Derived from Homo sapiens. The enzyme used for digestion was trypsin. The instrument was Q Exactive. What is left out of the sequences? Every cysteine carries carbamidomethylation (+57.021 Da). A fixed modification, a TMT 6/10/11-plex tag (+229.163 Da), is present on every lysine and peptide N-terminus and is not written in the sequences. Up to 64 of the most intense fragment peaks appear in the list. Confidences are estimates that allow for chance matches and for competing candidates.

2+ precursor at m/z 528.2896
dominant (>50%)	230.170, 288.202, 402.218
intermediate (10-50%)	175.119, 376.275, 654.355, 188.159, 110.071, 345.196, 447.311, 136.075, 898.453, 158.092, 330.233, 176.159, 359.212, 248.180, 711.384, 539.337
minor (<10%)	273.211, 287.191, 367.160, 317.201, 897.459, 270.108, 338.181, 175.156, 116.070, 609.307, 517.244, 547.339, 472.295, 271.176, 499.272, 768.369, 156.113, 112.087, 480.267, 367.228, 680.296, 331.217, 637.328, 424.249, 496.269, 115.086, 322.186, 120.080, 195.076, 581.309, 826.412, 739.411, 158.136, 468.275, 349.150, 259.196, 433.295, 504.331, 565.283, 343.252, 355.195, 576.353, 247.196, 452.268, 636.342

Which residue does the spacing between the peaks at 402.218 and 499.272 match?
Taking the difference yields 97.054, in agreement with proline (P), residue mass 97.053.

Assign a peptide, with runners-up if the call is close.
  GDPPGDLR (high, 98%)

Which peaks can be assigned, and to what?
175.119: y1 +R; 288.202: y2 +L; 654.355: y6; 287.191: b1 +G; 402.218: b2 +D; 499.272: b3 +P; 768.369: b6 +PGD; 158.092: y1-NH3; 271.176: y2-NH3; 636.342: y6-H2O; 637.328: y6-NH3; 259.196: a1; 270.108: int PGD; 367.160: int DPPG; 112.087: imm R-NH3; 230.170: cleaved tag

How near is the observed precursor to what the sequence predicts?
Theory gives m/z 528.2878; the error is then +3.4 ppm.

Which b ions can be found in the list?
b1, b2, b3 and b6.

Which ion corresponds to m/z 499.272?
m/z 499.272 is due to b3, that is, the first 3 residues (GDP), charge 1+.

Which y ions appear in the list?
y1, y2 and y6.